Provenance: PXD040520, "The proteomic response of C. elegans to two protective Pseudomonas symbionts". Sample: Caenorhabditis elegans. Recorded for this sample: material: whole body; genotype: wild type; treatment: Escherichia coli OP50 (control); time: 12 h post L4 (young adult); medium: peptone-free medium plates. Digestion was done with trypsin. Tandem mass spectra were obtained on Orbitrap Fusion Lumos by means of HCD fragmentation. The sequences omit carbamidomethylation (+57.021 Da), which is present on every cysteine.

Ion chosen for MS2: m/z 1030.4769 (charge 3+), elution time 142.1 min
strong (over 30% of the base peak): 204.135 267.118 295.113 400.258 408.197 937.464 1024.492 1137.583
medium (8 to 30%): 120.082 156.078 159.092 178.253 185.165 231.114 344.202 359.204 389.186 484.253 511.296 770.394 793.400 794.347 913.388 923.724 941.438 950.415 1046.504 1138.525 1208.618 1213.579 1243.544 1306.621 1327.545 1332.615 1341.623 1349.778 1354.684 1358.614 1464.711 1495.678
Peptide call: M[Oxidation]FIAGQASGDNINFTEFAISGSTYEPVGK + a sodium ion in place of a proton (+21.982 Da) (site open)
How sure: 40%
Alternatives: none of these (prob. 60%)
Measured neutral mass: 3088.409 Da
Peak identities:
120.08 → Imm-F
204.14 → y2
231.11 → b2-CH4SO
267.12 → a2
295.11 → b2
400.26 → y4
408.20 → b3
937.46 → y9
1024.49 → y10
1137.58 → y11
1208.62 → y12
1243.54 → b12
1332.62 → y26-H2O^2
1341.62 → y26^2